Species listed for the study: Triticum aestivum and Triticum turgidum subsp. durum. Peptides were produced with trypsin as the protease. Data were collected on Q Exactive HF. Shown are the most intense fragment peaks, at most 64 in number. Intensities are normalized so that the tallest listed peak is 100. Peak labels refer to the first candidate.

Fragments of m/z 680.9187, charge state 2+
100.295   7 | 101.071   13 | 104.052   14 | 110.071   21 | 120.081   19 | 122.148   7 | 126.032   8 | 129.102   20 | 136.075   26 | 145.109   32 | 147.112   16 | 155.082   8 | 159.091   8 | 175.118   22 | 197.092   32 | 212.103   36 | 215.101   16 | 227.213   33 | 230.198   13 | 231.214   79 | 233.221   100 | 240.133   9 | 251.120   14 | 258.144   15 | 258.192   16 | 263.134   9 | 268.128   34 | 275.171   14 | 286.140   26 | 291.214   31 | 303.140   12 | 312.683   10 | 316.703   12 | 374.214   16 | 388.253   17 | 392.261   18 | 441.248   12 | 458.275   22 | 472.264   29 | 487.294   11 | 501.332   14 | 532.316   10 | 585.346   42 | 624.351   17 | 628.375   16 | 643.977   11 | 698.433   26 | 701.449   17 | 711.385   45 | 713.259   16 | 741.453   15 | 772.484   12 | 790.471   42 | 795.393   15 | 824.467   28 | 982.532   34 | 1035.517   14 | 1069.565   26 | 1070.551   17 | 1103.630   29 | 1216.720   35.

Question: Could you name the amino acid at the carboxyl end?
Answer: Lysine (K).

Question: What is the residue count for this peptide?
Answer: It contains 10 residues.

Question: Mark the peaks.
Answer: tag ion at 145.11 | a1+ at 230.20 | b1+ at 258.19 | y1+ at 291.21 | y2+ at 392.26 | b3+ at 458.28 | b5+ at 628.38 | b6+ at 741.45 | y6+ at 790.47 | y9+ at 1103.63

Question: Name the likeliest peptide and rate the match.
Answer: [iTRAQ4plex]-IEALGLEVTK[iTRAQ4plex]
Match probability: 0.99
Likely co-fragmented peptide: [iTRAQ4plex]-AQQLLGGSASSALSHLAQR, 3+, precursor 680.38. Ions: y1+ at 175.12 | y3+ at 374.21 | b3+ at 472.26 | y4+ at 487.29 | b4+ at 585.35 | y5+ at 624.35 | b5+ at 698.43 | y6+ at 711.39 | y7+ at 824.47 | y9+ at 982.53 | y10+ at 1069.57